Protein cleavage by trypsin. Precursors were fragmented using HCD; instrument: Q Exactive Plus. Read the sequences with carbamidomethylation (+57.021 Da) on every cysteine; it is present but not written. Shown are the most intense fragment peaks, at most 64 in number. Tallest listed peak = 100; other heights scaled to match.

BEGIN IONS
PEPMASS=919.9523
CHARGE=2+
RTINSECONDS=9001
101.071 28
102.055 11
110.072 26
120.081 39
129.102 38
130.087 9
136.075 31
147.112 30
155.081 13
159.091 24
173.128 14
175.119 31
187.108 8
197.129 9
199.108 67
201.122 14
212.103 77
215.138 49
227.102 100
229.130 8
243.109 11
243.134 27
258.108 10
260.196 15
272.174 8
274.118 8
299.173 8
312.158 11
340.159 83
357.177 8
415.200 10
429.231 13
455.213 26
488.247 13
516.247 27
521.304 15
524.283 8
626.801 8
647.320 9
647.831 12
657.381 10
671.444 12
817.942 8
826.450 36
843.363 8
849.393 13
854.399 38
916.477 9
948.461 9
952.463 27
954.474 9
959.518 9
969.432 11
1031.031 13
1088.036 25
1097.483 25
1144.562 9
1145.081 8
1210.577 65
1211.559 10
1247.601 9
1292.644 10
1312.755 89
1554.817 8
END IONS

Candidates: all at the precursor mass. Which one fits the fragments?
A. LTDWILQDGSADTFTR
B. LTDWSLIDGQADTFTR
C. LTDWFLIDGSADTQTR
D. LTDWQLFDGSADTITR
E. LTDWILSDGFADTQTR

The answer is A, LTDWILQDGSADTFTR. Looking at matched b and y ions, we get 8 for A, 4 for B, 3 for C, 3 for D and 5 for E.

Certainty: 99%
Peak labels: imm. Q = 101.071 | imm. F = 120.081 | imm. W = 159.091 | y(1) = 175.119 | b(2)-H2O = 197.129 | b(2) = 215.138 | b(3)-H2O = 312.158 | internal LQD = 357.177 | internal DWI = 415.200 | a(4) = 488.247 | b(4) = 516.247 | y(4) = 524.283 | y(8) = 854.399 | y(9) = 969.432 | y(10) = 1097.483 | y(11) = 1210.577